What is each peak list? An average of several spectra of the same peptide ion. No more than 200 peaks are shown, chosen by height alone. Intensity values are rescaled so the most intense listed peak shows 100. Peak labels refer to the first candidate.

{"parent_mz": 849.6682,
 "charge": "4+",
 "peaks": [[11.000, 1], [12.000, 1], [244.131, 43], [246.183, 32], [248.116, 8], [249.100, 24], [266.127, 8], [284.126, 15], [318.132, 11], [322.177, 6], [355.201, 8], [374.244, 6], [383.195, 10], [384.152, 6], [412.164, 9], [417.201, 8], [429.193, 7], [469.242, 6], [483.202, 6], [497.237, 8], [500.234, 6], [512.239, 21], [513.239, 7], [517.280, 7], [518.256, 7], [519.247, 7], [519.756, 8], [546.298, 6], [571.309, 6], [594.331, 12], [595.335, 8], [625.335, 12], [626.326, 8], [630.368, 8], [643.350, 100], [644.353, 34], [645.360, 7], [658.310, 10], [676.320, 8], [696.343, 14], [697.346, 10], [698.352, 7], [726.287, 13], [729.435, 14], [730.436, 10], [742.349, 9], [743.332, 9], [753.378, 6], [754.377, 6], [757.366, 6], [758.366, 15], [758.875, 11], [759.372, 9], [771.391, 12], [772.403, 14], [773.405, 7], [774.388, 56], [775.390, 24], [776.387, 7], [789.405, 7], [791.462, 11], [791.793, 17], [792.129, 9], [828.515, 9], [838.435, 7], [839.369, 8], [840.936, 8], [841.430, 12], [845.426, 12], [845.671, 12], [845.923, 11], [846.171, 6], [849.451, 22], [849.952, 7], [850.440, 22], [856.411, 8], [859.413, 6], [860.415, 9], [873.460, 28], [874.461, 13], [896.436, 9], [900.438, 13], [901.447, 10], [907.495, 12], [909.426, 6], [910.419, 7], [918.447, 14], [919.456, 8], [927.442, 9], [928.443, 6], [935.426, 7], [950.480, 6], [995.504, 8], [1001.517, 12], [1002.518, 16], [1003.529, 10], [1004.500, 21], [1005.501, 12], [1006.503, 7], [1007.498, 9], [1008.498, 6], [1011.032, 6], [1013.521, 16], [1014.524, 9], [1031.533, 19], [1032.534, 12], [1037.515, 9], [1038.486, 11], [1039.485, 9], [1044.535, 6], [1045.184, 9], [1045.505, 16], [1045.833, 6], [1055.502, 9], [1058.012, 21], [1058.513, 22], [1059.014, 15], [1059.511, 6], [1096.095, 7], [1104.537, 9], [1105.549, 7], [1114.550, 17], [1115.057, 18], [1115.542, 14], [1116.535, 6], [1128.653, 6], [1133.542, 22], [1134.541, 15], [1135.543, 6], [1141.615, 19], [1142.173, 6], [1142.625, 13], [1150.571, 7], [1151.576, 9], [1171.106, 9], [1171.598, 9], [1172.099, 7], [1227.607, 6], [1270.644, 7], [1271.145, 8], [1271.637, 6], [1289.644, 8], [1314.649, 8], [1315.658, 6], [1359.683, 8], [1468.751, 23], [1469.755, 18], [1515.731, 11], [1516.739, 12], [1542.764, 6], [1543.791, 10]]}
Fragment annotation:
m/z 246.183: y2
m/z 907.495: y8
m/z 1141.615: y10
m/z 571.309: y10²⁺
m/z 1359.683: y12
m/z 1543.791: y14
m/z 772.403: y14²⁺
m/z 840.936: y15²⁺
m/z 1007.498: y18²⁺
m/z 1058.012: y19²⁺
m/z 1114.550: y20²⁺
m/z 1171.106: y21²⁺
m/z 1270.644: y23²⁺
m/z 266.127: b2
m/z 429.193: b3
m/z 500.234: b4
m/z 856.411: b7
m/z 927.442: b8
m/z 1055.502: b9
m/z 248.116: b2-H2O
m/z 249.100: b2-NH3
m/z 412.164: b3-NH3
m/z 483.202: b4-NH3
m/z 726.287: b6-NH3
m/z 839.369: b7-NH3
m/z 909.426: b8-H2O
m/z 910.419: b8-NH3
m/z 1038.486: b9-NH3
m/z 519.247: b9-H2O²⁺
m/z 1150.571: b10-H2O
m/z 1151.576: b10-NH3
m/z 845.426: prec-NH3⁴⁺
m/z 417.201: int ITDS
m/z 519.756: b9-H2O²⁺ M+1
m/z 841.430: y15²⁺ M+1
m/z 845.671: prec-NH3⁴⁺ M+1
m/z 845.923: prec-NH3⁴⁺ M+2
m/z 846.171: prec-NH3⁴⁺ M+3
m/z 928.443: b8 M+1
m/z 1039.485: b9-NH3 M+1
m/z 1058.513: y19²⁺ M+1
m/z 1059.014: y19²⁺ M+2
m/z 1059.511: y19²⁺ M+3
m/z 1115.057: y20²⁺ M+1
m/z 1115.542: y20²⁺ M+2
m/z 1142.625: y10 M+1
m/z 1171.598: y21²⁺ M+1
m/z 1172.099: y21²⁺ M+2
m/z 1271.145: y23²⁺ M+1
m/z 1271.637: y23²⁺ M+2
Candidate: QHYANELAQLITDSMHALSMPHGQFTIDVK
Assignment confidence: almost certain
Modifications: none
Theoretical neutral mass: 3394.6438 Da
Bonds covered: 15 of 29

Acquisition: The sample was obtained from Escherichia coli. The method of fragmentation was HCD.